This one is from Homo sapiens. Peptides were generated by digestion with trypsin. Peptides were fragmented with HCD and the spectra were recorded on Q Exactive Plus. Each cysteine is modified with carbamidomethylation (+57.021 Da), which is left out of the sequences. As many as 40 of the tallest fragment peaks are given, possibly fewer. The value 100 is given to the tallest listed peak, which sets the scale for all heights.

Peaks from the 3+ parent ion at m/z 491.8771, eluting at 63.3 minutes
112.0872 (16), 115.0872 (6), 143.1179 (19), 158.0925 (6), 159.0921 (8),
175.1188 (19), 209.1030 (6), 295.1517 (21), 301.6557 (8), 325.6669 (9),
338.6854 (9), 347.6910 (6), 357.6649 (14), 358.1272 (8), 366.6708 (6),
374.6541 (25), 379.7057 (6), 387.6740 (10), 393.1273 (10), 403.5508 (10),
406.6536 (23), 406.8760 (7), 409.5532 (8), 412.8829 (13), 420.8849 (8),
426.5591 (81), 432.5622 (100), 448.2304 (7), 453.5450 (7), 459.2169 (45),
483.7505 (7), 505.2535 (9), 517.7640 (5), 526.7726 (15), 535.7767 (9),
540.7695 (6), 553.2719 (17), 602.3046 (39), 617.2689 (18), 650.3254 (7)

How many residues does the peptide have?
It has 11 residues.

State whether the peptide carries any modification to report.
Yes, report phosphorylation on S1 and phosphorylation on S3.

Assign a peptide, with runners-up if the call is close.
#1 S(ph)RS(ph)PQRPGWSR, 99%

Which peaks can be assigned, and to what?
175.1188 → y1
448.2304 → y3
505.2535 → y4
602.3046 → y5
301.6557 → y5^2+
379.7057 → y6^2+
158.0925 → y1-NH3
483.7505 → y8-NH3^2+
526.7726 → y9-H3PO4^2+
393.1273 → b3-H3PO4
387.6740 → b6-H3PO4^2+
459.2169 → parent-H3PO4^3+
112.0872 → R-NH3 immonium
159.0921 → W immonium